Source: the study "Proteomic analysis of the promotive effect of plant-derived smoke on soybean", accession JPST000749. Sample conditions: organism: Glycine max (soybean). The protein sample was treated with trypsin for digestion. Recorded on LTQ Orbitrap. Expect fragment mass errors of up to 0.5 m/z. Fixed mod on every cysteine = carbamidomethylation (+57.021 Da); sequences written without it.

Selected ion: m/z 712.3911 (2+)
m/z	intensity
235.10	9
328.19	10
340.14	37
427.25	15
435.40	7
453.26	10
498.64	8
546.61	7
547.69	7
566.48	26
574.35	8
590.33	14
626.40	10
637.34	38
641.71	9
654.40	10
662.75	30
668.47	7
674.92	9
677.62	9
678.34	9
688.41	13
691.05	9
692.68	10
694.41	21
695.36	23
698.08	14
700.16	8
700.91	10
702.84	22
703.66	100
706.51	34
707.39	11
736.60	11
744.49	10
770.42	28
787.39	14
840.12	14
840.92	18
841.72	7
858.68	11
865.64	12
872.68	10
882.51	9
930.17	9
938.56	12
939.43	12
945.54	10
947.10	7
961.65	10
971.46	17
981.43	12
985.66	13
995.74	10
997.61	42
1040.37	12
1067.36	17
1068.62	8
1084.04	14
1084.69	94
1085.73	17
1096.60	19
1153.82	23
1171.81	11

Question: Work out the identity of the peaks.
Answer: {"y3": 340.14, "y4": 453.26, "y5": 566.48, "y6": 637.34, "y9": 997.61, "y10": 1096.60, "b3": 328.19, "b4": 427.25, "b5": 574.35, "b6": 688.41, "b7": 787.39, "b9": 971.46, "b10": 1084.69, "y2-H2O": 235.10, "y4-H2O": 435.40, "b7-NH3": 770.42, "p-H2O^2+": 703.66, "b10 M+1": 1085.73}

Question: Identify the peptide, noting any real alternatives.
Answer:
1) VPMVFNVAILSPH: 99%

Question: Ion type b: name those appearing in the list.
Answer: b3, b4, b5, b6, b7, b9 and b10.

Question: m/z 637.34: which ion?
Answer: The peak at m/z 637.34 is y6: the last 6 residues (AILSPH), charge 1+.